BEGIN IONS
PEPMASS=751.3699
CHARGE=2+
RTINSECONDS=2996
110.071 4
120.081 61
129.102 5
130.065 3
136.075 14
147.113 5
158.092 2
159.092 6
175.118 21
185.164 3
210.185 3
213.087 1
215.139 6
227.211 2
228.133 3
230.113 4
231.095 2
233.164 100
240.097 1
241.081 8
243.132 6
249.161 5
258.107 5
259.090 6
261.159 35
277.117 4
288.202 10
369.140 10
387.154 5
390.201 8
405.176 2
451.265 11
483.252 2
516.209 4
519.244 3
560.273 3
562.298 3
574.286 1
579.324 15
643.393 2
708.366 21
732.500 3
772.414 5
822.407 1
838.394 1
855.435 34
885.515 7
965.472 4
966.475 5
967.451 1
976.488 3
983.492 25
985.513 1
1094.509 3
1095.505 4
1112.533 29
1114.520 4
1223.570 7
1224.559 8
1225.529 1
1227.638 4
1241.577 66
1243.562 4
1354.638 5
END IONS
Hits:
1) FIEEQFEQYLR | high
Formula: C70H100N16O21
Cleavages seen: 9 of 10
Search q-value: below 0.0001
Protein match: Septin-1 (SEPTIN1, Q8WYJ6)
Measured neutral mass: 1500.725 Da
Residues whose order the peaks leave open: F1-I2
What each peak is:
175.118	y1
288.202	y2
451.265	y3
579.324	y4
708.366	y5
855.435	y6
983.492	y7
1112.533	y8
1241.577	y9
261.159	b2
390.201	b3
519.244	b4
158.092	y1-NH3
562.298	y4-NH3
1095.505	y8-NH3
1223.570	y9-H2O
1224.559	y9-NH3
233.164	a2
215.139	int(IE-CO)
230.113	int(EQ-CO)
231.095	int(EE-CO)
240.097	int(EQ-H2O)
241.081	int(EE-H2O)
243.132	int(IE)
258.107	int(EQ)
259.090	int(EE)
277.117	int(FE)
405.176	int(EQF)
120.081	imm. F
136.075	imm. Y

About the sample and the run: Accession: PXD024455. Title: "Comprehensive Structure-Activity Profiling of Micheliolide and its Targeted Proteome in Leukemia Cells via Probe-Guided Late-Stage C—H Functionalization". Sample organism: Homo sapiens. Experimental condition: strain: M9-ENL1; material: cell lysate; extract: neutravidin pull-down with biotinylated micheliolide probe. Peptides were generated by digestion with trypsin. Which instrument and fragmentation? Q Exactive Plus and HCD.